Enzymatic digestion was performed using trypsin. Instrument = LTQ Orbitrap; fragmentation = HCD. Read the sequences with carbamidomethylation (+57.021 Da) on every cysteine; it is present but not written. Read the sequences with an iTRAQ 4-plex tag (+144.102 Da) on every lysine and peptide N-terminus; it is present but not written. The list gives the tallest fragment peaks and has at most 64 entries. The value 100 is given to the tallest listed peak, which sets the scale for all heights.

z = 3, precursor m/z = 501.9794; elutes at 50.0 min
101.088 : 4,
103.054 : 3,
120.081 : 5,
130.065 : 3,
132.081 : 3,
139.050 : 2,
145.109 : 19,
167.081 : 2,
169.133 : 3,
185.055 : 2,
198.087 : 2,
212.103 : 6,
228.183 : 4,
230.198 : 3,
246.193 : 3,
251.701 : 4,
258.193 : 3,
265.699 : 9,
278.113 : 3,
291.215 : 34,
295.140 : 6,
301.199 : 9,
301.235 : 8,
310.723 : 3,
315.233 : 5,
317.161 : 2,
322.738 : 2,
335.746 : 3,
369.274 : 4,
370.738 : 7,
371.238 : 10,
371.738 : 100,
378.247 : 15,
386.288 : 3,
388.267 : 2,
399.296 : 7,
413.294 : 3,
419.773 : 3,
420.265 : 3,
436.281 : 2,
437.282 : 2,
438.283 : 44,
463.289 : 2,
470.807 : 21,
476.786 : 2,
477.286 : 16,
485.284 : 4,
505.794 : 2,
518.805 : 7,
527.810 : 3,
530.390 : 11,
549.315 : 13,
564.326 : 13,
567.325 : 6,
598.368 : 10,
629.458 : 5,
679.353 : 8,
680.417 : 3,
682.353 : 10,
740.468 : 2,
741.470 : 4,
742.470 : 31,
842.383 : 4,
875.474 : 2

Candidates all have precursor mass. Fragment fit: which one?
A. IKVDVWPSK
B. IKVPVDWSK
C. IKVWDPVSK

B; IKVPVDWSK.

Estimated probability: 99%
Fragment matches:
  291.215 y1+
  378.247 y2+
  564.326 y3+
  679.353 y4+
  875.474 y6+
  258.193 b1+
  530.390 b2+
  265.699 b2++
  629.458 b3+
  315.233 b3++
  413.294 b5++
  470.807 b6++
  230.198 a1+
  145.109 cleaved tag